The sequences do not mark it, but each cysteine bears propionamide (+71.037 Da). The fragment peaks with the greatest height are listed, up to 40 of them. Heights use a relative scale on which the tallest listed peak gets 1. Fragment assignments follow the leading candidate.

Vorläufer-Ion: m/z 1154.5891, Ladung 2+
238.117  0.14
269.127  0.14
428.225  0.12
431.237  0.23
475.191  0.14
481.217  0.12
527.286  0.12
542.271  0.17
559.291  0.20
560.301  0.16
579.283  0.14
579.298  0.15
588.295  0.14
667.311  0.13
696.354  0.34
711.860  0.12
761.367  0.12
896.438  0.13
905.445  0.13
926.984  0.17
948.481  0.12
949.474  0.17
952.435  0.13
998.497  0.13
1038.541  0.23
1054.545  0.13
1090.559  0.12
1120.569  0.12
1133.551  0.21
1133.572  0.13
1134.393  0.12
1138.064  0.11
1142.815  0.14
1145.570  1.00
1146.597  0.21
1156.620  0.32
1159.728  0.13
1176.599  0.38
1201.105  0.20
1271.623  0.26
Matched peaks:
y4 431.237
y5 559.291
y6 696.354
y9 1038.541
y10^2+ 588.295
y16^2+ 948.481
y18^2+ 1054.545
b5 527.286
b10 1133.572
y5-NH3 542.271
y10-H2O^2+ 579.298
p-H2O^2+ 1145.570
Putative IDs:
1. EAIVNSCVFVHQTLHQANAR | strong, 90%
Modified residues: only the fixed ones
Formula: C99H158N32O30S
Monoisotopic mass: 2307.1542 Da
Precursor mass error: +4.1 ppm
Observed mass: 2307.164 Da
Residues whose order the peaks leave open: E1-A2, I3-V4, S6-V10, Q12-L14, A17-R20

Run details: The sample was obtained from Homo sapiens. Recorded for this sample: material: cerebral cortex; clinical group: chronic traumatic encephalopathy; extract: sarkosyl-insoluble fraction. Enzyme: trypsin. The peptides were measured on timsTOF Pro.